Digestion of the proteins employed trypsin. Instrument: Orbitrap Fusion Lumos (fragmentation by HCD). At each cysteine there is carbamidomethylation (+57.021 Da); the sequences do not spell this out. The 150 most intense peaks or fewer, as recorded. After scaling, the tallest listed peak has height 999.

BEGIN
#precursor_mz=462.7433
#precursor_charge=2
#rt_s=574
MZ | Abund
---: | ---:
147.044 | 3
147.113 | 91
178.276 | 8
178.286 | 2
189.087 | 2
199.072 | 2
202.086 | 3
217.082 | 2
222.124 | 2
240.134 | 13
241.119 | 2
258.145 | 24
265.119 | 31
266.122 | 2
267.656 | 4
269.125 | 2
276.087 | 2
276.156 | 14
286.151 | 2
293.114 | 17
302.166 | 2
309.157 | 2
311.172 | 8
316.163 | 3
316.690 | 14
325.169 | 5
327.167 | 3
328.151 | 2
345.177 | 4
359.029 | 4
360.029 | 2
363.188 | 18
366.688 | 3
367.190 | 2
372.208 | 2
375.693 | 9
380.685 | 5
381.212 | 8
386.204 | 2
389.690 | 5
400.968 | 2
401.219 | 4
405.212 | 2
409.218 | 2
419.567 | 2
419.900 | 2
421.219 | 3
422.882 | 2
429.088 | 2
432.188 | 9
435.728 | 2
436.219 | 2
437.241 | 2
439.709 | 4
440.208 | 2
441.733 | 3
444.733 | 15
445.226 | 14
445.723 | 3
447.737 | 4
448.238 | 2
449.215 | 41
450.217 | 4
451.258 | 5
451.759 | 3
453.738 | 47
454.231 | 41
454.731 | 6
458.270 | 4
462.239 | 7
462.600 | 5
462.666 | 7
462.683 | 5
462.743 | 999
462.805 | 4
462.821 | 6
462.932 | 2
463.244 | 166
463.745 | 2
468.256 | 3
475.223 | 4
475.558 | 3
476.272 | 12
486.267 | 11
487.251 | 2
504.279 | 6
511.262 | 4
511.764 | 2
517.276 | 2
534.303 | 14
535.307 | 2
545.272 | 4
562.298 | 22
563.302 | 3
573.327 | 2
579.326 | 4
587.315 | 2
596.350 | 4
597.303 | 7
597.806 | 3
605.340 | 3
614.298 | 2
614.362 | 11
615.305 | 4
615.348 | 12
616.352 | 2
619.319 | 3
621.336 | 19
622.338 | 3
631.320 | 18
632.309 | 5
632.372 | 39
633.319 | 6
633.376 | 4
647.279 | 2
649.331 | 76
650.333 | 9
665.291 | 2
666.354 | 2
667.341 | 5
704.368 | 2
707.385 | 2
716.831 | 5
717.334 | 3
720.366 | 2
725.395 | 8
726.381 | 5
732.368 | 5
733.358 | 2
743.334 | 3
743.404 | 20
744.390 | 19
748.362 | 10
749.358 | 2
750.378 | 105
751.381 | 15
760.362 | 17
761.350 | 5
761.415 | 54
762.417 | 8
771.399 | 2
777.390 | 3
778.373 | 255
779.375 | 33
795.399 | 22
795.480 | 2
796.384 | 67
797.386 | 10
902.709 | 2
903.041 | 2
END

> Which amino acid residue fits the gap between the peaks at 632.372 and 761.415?
The gap is 129.043, which matches glutamate (E), residue mass 129.043.

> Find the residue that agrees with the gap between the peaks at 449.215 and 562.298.
Between the peaks lies a gap of 113.083, matching leucine or isoleucine (L/I), for which the residue mass is 113.084.

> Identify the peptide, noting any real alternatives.
YERISEK
ID confidence: firm, 99%

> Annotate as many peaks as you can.
y1 at 147.113, internal SE-CO at 189.087, internal SE-H2O at 199.072, internal SE at 217.082, y2-H2O at 258.145, a2 at 265.119, a2 isotope at 266.122, y2 at 276.156, internal ER at 286.151, b2 at 293.114, b5-H2O++ at 316.163, y5++ at 316.690, b5++ at 325.169, y3-H2O at 345.177, y3 at 363.188, y6-H2O++ at 372.208, b6-H2O++ at 380.685, y6++ at 381.212, b6++ at 389.690, a3 at 421.219, b3-NH3 at 432.188, b3 at 449.215, b3 isotope at 450.217, parent-H2O++ at 453.738, parent-NH3++ at 454.231, parent-NH3++ isotope at 454.731, parent++ at 462.743, y4 at 476.272, internal ERIS at 486.267, a4 at 534.303, a4 isotope at 535.307, b4-NH3 at 545.272, b4 at 562.298, b4 isotope at 563.302, y5-H2O at 614.362, y5-NH3 at 615.348, y5-NH3 isotope at 616.352, a5 at 621.336, a5 isotope at 622.338, b5-H2O at 631.320, b5-NH3 at 632.309, y5 at 632.372, y5 isotope at 633.376, b5 at 649.331, b5 isotope at 650.333, y6-H2O at 743.404, y6-NH3 at 744.390, a6 at 750.378, a6 isotope at 751.381, b6-H2O at 760.362, b6-NH3 at 761.350, y6 at 761.415, y6 isotope at 762.417, b6 at 778.373, b6 isotope at 779.375

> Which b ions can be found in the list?
b2, b3, b4, b5 and b6.

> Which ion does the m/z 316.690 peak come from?
The m/z 316.690 peak is y5++, meaning the last 5 residues (RISEK), charge 2+.

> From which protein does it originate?
Casein kinase I isoform delta (CSNK1D, P48730, Homo sapiens), residues 225 to 231; number of other genes with the same peptide: 3.